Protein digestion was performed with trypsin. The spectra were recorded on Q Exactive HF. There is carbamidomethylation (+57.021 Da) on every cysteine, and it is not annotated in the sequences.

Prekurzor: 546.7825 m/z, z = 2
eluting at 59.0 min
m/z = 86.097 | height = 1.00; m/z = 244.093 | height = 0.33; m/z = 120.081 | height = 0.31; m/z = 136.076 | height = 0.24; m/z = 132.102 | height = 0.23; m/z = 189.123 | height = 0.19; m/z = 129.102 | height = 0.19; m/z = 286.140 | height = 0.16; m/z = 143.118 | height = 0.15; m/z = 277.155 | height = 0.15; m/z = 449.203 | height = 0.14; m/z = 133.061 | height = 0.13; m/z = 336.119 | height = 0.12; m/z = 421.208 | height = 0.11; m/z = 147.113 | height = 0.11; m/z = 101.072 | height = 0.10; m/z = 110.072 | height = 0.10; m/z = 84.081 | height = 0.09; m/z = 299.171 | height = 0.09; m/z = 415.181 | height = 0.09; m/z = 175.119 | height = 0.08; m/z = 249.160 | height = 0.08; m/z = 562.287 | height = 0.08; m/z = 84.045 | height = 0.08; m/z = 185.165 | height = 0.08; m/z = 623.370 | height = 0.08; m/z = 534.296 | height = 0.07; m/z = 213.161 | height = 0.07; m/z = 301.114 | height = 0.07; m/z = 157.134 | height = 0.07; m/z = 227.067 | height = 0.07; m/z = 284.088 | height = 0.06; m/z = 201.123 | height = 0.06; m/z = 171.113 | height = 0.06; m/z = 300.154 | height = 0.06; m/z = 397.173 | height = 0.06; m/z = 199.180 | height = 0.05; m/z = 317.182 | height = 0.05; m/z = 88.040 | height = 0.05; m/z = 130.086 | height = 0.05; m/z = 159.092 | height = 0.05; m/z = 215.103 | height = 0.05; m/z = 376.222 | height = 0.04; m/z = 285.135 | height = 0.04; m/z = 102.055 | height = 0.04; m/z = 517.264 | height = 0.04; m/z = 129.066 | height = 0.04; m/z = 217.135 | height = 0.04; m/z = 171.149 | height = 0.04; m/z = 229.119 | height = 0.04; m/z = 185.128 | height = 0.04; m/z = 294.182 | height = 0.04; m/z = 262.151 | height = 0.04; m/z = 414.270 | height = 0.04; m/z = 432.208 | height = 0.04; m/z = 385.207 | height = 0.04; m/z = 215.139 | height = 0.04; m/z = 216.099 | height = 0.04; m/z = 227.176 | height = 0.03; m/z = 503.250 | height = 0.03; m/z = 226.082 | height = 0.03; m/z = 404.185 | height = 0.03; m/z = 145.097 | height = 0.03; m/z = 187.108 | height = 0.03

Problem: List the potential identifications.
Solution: LGDYLVDQGL (prob. 0.99)

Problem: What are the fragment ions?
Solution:
imm Q-NH3 84.045
imm L/I 86.097
imm D 88.040
imm Q 101.072
y1 132.102
imm Y 136.076
a2 143.118
b2 171.113
y2 189.123
b3 286.140
y3-H2O 299.171
y3-NH3 300.154
int(DQG) 301.114
y3 317.182
int(GDY) 336.119
int(YLV) 376.222
y4-NH3 415.181
a4 421.208
y4 432.208
b4 449.203
a5 534.296
b5 562.287

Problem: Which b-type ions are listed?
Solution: b2, b3, b4 and b5.

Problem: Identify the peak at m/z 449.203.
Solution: That peak, m/z 449.203, is b4: the first 4 residues (LGDY), charge 1+.